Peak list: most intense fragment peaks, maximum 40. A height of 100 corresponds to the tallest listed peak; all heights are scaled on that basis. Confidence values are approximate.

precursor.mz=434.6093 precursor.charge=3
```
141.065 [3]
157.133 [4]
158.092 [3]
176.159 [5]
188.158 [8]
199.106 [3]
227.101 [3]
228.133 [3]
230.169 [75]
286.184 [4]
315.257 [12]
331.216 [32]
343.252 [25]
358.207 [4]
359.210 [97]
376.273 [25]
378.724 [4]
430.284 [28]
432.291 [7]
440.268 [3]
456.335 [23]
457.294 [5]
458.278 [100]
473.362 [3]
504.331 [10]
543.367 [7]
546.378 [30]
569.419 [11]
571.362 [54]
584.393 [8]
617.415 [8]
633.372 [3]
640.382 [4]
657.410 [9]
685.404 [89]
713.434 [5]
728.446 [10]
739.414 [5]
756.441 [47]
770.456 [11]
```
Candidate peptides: {"[TMT6plex]-EVLNALGK[TMT6plex]": "near certain, 99%"}
Mods: a TMT 6/10/11-plex tag on the N-terminus and a TMT 6/10/11-plex tag on K8
Monoisotopic mass: 1300.8120 Da
Precursor mass error: -4.6 ppm
Intensity explained: 78%
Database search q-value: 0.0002
Neutral mass: 1300.806 Da
Stretches of unproven order: L6-G7
Matched peaks: 228.13 internal LN | 230.17 cleaved tag | 331.22 a1 | 359.21 b1 | 376.27 y1 | 430.28 a2 | 440.27 b2-H2O | 458.28 b2 | 543.37 a3 | 546.38 y3 | 571.36 b3 | 617.42 y4 | 657.41 a4 | 685.40 b4 | 728.45 a5 | 739.41 b5-NH3 | 756.44 b5

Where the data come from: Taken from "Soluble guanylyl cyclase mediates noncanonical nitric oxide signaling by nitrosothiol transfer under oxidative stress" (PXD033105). The study covers Mus musculus and Rattus norvegicus. The enzyme used for digestion was trypsin. Spectra were acquired on Q Exactive HF.